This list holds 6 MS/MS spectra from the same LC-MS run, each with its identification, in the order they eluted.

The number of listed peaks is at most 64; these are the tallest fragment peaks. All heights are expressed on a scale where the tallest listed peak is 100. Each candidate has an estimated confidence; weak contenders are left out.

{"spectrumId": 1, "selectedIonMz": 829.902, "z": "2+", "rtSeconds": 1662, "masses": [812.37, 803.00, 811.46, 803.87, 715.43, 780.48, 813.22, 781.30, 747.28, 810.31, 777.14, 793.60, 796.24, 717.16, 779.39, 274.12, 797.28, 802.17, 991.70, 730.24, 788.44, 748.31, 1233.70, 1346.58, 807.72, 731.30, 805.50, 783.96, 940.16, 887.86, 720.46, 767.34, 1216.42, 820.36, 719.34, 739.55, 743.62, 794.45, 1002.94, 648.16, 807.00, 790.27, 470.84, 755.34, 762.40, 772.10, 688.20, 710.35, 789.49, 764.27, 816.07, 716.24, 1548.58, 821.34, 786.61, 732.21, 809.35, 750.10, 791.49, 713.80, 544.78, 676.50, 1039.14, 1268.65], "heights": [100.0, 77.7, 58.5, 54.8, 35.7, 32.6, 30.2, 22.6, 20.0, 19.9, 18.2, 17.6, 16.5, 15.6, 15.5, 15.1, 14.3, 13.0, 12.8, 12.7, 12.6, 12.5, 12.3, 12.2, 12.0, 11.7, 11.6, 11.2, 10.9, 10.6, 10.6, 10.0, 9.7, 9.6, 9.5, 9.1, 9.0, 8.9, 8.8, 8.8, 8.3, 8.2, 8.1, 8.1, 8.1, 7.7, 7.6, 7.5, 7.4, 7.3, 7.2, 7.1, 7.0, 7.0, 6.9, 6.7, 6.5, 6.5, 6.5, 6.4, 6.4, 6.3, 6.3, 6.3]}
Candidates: {"AQLIQNSANAQEDEK": "highly likely, 90%"}
Fragment ions: {"648.16": "y5", "719.34": "y6", "755.34": "b7", "809.35": "b8-NH3", "991.70": "y9", "1233.70": "y11", "1268.65": "b12", "1346.58": "y12"}

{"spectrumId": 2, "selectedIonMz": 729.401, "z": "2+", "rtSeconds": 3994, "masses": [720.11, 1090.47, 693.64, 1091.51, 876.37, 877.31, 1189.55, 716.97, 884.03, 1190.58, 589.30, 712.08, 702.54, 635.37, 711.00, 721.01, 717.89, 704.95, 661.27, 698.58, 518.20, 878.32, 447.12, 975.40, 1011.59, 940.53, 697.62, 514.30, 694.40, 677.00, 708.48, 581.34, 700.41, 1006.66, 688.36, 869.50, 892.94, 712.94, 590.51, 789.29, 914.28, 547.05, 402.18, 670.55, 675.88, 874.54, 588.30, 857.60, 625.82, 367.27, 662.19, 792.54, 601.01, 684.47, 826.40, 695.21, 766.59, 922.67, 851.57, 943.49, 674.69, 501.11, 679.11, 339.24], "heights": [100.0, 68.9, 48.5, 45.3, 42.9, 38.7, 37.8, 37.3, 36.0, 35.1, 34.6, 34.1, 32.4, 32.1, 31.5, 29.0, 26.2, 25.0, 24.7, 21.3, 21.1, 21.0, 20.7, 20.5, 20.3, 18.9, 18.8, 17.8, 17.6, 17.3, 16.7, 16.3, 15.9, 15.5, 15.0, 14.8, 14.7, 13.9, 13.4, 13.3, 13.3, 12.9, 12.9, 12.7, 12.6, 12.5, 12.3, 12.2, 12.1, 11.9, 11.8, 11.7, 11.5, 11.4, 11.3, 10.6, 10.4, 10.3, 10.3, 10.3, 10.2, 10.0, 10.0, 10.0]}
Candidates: {"LLEDLTALAAGGSAR": "highly likely, 90%"}
Fragment ions: {"447.12": "y5", "518.20": "y6", "589.30": "y7", "702.54": "y8", "720.11": "prec-H2O 2+", "851.57": "b8-H2O", "869.50": "b8", "874.54": "y10", "940.53": "b9", "1011.59": "b10"}

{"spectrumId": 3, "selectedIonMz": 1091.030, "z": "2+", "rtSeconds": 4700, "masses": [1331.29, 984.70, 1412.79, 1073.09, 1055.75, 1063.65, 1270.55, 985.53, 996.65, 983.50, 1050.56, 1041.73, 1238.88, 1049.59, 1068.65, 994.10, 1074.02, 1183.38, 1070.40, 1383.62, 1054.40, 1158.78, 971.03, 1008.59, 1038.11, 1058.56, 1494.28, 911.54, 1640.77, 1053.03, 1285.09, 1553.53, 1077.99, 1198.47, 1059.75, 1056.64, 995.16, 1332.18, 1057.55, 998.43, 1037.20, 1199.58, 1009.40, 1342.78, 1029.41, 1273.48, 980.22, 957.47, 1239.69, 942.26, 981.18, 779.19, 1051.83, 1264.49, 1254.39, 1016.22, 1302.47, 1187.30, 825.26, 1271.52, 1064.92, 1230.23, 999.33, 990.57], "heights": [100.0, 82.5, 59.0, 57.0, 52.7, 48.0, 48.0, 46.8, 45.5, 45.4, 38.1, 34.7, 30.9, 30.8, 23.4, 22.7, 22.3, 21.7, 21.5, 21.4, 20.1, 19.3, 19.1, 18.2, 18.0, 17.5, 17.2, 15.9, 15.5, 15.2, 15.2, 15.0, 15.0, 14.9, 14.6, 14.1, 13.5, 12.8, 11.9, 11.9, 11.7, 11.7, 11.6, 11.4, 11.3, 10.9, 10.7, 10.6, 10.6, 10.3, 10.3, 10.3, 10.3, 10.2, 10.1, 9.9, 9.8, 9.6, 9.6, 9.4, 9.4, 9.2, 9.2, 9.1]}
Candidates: {"LDAQLSGLLSEASAEEDFTGK": "highly likely, 90%"}
Fragment ions: {"825.26": "y7", "911.54": "b9", "983.50": "y9", "998.43": "b10", "999.33": "b10 iso1", "1054.40": "y10", "1183.38": "y11", "1198.47": "b12", "1199.58": "b12 iso1", "1270.55": "y12", "1271.52": "y12 iso1", "1383.62": "y13", "1553.53": "y15", "1640.77": "y16"}

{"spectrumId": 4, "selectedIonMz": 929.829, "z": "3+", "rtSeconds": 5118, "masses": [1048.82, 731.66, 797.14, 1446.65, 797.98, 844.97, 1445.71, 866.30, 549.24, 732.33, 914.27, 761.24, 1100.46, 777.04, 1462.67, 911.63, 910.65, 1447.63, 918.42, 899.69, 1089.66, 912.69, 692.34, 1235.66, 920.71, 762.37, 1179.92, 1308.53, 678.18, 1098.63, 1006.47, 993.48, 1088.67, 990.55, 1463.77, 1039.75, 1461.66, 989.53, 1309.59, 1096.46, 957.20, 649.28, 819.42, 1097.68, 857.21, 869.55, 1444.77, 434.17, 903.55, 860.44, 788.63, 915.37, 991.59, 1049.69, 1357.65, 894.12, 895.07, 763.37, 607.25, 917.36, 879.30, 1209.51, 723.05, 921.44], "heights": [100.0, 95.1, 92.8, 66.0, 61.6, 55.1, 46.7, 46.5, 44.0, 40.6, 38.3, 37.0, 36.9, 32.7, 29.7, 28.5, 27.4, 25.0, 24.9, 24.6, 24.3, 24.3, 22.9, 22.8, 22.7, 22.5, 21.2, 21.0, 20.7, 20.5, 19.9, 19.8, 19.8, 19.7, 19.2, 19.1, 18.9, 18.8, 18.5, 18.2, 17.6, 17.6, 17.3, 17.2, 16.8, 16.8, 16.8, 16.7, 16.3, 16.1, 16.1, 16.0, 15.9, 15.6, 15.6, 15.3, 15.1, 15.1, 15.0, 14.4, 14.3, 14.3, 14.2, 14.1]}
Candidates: {"ALSSAYVPIGATLVSPEIAAVVDSQSNK": "highly likely, 90%"}
Fragment ions: {"678.18": "y6", "692.34": "b7", "723.05": "y14 2+", "921.44": "b19 2+", "1006.47": "b21 2+", "1048.82": "y21 2+", "1179.92": "y23 2+", "1357.65": "y13", "1444.77": "y14"}

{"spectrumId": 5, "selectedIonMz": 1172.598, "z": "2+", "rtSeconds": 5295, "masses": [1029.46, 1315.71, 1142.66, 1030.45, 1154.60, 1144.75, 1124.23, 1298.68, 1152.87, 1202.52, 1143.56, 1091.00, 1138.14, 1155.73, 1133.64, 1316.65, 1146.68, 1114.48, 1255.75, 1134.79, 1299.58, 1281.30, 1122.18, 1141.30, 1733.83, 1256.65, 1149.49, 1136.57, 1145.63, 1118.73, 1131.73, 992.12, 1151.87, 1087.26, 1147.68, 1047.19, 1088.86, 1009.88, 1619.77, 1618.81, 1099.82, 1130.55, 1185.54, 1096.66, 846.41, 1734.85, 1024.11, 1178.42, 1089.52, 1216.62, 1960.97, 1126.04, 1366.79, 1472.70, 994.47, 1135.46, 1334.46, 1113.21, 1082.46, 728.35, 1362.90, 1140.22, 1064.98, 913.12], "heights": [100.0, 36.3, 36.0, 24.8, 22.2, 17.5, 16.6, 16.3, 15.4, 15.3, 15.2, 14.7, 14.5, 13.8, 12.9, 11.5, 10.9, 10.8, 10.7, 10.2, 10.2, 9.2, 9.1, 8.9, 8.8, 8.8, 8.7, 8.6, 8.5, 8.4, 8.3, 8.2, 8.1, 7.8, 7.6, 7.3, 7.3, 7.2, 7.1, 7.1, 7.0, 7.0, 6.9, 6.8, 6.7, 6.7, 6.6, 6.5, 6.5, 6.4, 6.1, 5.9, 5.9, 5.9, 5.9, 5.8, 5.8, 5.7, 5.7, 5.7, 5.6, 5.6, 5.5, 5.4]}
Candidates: {"VNAVNLDFSEILPEDVEAELK": "highly likely, 90%"}
Fragment ions: {"1029.46": "y9", "1030.45": "y9 iso1", "1089.52": "b10", "1142.66": "y10", "1143.56": "y10 iso1", "1185.54": "b11-NH3", "1202.52": "b11", "1255.75": "y11", "1256.65": "y11 iso1", "1298.68": "b12-NH3", "1299.58": "b12-NH3 iso1", "1315.71": "b12", "1316.65": "b12 iso1", "1366.79": "y12-H2O", "1618.81": "y14", "1619.77": "y14 iso1", "1733.83": "y15", "1734.85": "y15 iso1", "1960.97": "y17"}

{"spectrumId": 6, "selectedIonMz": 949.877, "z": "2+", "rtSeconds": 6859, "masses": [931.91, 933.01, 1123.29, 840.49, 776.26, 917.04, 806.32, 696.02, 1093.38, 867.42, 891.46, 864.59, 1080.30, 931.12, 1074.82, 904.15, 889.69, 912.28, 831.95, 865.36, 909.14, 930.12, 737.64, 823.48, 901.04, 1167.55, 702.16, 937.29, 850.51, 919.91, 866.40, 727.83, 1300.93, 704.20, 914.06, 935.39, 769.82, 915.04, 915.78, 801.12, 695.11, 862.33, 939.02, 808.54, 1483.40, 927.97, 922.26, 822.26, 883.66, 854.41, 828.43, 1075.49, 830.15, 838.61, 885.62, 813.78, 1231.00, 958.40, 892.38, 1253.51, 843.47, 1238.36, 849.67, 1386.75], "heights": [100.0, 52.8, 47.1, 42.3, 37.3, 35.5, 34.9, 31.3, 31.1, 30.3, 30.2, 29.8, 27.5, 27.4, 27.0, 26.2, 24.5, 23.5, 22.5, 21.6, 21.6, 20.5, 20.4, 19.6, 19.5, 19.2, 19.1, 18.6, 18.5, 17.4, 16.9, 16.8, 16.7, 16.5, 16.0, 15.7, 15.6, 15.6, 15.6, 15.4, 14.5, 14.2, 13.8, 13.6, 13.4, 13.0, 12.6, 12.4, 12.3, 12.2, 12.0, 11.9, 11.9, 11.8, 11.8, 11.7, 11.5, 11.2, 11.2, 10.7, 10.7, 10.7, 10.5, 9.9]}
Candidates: {"DDADFLVDAMDYAM[Oxidation]SGF": "highly likely, 90%"}
Fragment ions: {"776.26": "b7", "806.32": "y7", "891.46": "b8", "892.38": "b8 iso1", "937.29": "y8", "1093.38": "b10", "1123.29": "y10"}

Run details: Digest: trypsin. Fragmentation used: CID. Fragments were measured at unit resolution, so match them within 0.5 m/z.